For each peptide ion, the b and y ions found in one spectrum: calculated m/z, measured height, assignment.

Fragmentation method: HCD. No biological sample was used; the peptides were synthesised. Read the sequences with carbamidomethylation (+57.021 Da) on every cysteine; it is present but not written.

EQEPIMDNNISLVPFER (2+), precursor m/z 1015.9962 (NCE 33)
175.119 14 [y(1)]
258.108 11 [b(2)]
304.162 3 [y(2)]
387.151 5 [b(3)]
451.230 3 [y(3)]
484.204 1 [b(4)]
548.283 100 [y(4)]
597.288 1 [b(5)]
647.351 16 [y(5)]
728.328 1 [b(6)]
760.435 6 [y(6)]
822.924 2 [y(14)^2]
847.467 34 [y(7)]
887.446 1 [y(15)^2]
960.551 10 [y(8)]
1071.441 1 [b(9)]
1074.594 9 [y(9)]
1188.637 19 [y(10)]
1303.664 22 [y(11)]
1434.705 23 [y(12)]
1547.789 2 [y(13)]
1644.841 19 [y(14)]
1773.884 3 [y(15)]

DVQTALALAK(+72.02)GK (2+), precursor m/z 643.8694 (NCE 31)
147.113 100 [y(1)]
204.134 21 [y(2)]
215.103 49 [b(2)]
343.161 25 [b(3)]
404.250 35 [y(3)]
444.209 21 [b(4)]
475.287 34 [y(4)]
515.246 4 [b(5)]
588.372 42 [y(5)]
628.330 8 [b(6)]
659.409 49 [y(6)]
699.367 6 [b(7)]
772.493 46 [y(7)]
812.451 6 [b(8)]
843.530 28 [y(8)]
944.578 49 [y(9)]
1072.636 15 [y(10)]

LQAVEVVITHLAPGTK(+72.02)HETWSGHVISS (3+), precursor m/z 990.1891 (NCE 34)
242.150 100 [b(2)]
300.161 9 [y(6)^2]
313.187 76 [b(3)]
412.255 11 [b(4)]
541.298 9 [b(5)]
1274.747 15 [b(12)]
1694.813 28 [y(15)]
1765.850 11 [y(16)]

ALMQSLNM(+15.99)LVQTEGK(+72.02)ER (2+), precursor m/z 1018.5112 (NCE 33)
175.119 64 [y(1)]
185.128 22 [b(2)]
561.299 36 [y(4)]
791.389 37 [y(6)]
919.448 58 [y(7)]
1018.506 100 [b(9)]
1018.516 100 [y(8)]
1131.600 43 [y(9)]
1392.679 20 [y(11)]
1592.795 17 [y(13)]

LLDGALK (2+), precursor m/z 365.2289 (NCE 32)
147.113 27 [y(1)]
227.175 13 [b(2)]
260.197 36 [y(2)]
308.687 2 [y(6)^2]
331.234 4 [y(3)]
342.202 4 [b(3)]
388.255 23 [y(4)]
399.224 1 [b(4)]
470.261 3 [b(5)]
503.282 100 [y(5)]
583.345 1 [b(6)]
616.366 57 [y(6)]

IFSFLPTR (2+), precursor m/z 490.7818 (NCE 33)
175.119 18 [y(1)]
261.160 13 [b(2)]
348.192 1 [b(3)]
373.219 18 [y(3)]
486.303 13 [y(4)]
633.372 14 [y(5)]
720.404 100 [y(6)]
867.472 25 [y(7)]

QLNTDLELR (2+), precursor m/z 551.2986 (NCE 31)
175.119 100 [y(1)]
242.150 38 [b(2)]
288.203 97 [y(2)]
356.193 17 [b(3)]
417.246 40 [y(3)]
457.241 20 [b(4)]
487.269 6 [y(8)^2]
530.330 41 [y(4)]
645.357 54 [y(5)]
685.352 6 [b(6)]
746.404 52 [y(6)]
860.447 59 [y(7)]
973.531 1 [y(8)]

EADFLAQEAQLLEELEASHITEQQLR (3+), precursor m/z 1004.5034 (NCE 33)
175.119 45 [y(1)]
201.087 22 [b(2)]
288.203 13 [y(2)]
316.114 79 [b(3)]
416.262 11 [y(3)]
463.182 26 [b(4)]
544.320 39 [y(4)]
576.266 24 [b(5)]
647.304 17 [b(6)]
673.363 23 [y(5)]
712.878 16 [y(12)^2]
774.410 100 [y(6)]
777.400 9 [y(13)^2]
841.921 12 [y(14)^2]
887.495 51 [y(7)]
898.463 36 [y(15)^2]
955.005 36 [y(16)^2]
1019.034 20 [y(17)^2]
1024.553 72 [y(8)]
1054.553 43 [y(18)^2]
1111.585 94 [y(9)]
1119.074 31 [y(19)^2]
1182.623 88 [y(10)]
1183.103 21 [y(20)^2]
1218.622 44 [y(21)^2]
1275.164 17 [y(22)^2]
1311.665 79 [y(11)]
1424.749 61 [y(12)]
1553.792 47 [y(13)]
1682.834 71 [y(14)]
1795.918 41 [y(15)]
1909.003 14 [y(16)]

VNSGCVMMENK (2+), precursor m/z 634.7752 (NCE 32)
147.113 25 [y(1)]
214.119 100 [b(2)]
261.156 72 [y(2)]
301.151 16 [b(3)]
358.172 21 [b(4)]
376.177 3 [y(6)^2]
390.198 39 [y(3)]
456.193 7 [y(7)^2]
518.203 12 [b(5)]
521.239 62 [y(4)]
528.220 6 [y(9)^2]
585.241 2 [y(10)^2]
652.279 82 [y(5)]
751.348 56 [y(6)]
911.378 27 [y(7)]
968.400 53 [y(8)]
1055.432 93 [y(9)]
1169.475 33 [y(10)]

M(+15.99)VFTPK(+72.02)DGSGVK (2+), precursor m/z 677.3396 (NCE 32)
147.113 15 [y(1)]
246.181 1 [y(2)]
247.111 79 [b(2)]
303.203 2 [y(3)]
390.235 3 [y(4)]
394.180 43 [b(3)]
396.702 1 [b(6)^2]
430.230 22 [y(8)^2]
447.256 34 [y(5)]
480.753 4 [y(9)^2]
495.227 11 [b(4)]
554.753 1 [b(10)^2]
562.283 18 [y(6)]
592.280 1 [b(5)]
604.287 1 [b(11)^2]
762.399 7 [y(7)]
792.396 1 [b(6)]
859.452 100 [y(8)]
960.500 56 [y(9)]
1051.476 1 [b(9)]
1107.568 71 [y(10)]
1206.636 3 [y(11)]

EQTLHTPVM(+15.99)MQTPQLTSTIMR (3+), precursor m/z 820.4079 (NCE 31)
175.119 19 [y(1)]
258.108 9 [b(2)]
306.159 6 [y(2)]
355.677 1 [b(6)^2]
359.156 4 [b(3)]
411.231 5 [y(7)^2]
453.738 1 [b(8)^2]
472.240 3 [b(4)]
475.260 2 [y(8)^2]
520.291 4 [y(4)]
523.787 30 [y(9)^2]
527.255 15 [b(9)^2]
574.311 11 [y(10)^2]
607.323 13 [y(5)]
609.299 8 [b(5)]
656.805 3 [b(11)^2]
707.329 6 [b(12)^2]
708.371 36 [y(6)]
710.347 13 [b(6)]
755.855 1 [b(13)^2]
807.400 4 [b(7)]
821.455 49 [y(7)]
876.426 1 [b(15)^2]
906.468 17 [b(8)]
949.514 18 [y(8)]
994.492 3 [y(17)^2]
1046.566 100 [y(9)]
1053.503 9 [b(9)]
1147.614 18 [y(10)]
1165.587 1 [y(20)^2]
1184.544 6 [b(10)]
1275.673 4 [y(11)]
1312.602 4 [b(11)]
1406.713 1 [y(12)]
1413.650 5 [b(12)]

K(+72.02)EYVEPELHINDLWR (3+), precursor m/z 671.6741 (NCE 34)
175.119 46 [y(1)]
330.166 85 [b(2)]
361.198 6 [y(2)]
474.282 26 [y(3)]
477.251 36 [y(7)^2]
493.229 39 [b(3)]
533.793 18 [y(8)^2]
589.309 10 [y(4)]
646.841 100 [y(10)^2]
703.352 50 [y(5)]
711.362 7 [y(11)^2]
721.340 6 [b(5)]
760.896 7 [y(12)^2]
816.436 59 [y(6)]
842.428 21 [y(13)^2]
953.495 57 [y(7)]
1060.520 4 [b(8)]
1066.579 16 [y(8)]
1195.622 8 [y(9)]
1292.675 77 [y(10)]
1421.717 11 [y(11)]